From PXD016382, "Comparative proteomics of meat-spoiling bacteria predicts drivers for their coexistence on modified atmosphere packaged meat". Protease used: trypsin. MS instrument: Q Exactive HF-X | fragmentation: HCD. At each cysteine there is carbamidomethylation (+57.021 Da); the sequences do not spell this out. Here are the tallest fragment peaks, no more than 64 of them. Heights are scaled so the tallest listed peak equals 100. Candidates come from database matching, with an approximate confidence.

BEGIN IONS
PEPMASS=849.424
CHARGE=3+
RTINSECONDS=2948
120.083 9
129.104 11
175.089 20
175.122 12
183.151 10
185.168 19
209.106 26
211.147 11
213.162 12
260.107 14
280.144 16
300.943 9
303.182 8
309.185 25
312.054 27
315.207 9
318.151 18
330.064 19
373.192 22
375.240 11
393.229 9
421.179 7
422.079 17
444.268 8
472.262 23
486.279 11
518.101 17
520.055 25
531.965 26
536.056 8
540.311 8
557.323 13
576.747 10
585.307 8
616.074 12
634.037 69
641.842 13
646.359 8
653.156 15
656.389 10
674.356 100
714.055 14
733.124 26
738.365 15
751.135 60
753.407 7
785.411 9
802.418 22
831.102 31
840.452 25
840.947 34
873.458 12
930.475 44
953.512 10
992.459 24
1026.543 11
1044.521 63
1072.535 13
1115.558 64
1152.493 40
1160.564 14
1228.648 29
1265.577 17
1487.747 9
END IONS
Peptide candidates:
- AHAIFKNGMTPIICCGETLEQR, 0.90
Modifications: only the fixed ones
Intensity explained: 15%
Cleavages seen: 10 of 21
Measured neutral mass: 2545.250 Da
Assigned peaks:
y9	1152.49
b2	209.11
y8	992.46
y10	1265.58
b3	280.14
y12++	738.37
y1	175.12
y9++	576.75
imm. F	120.08
b4	393.23
y5	646.36
y2	303.18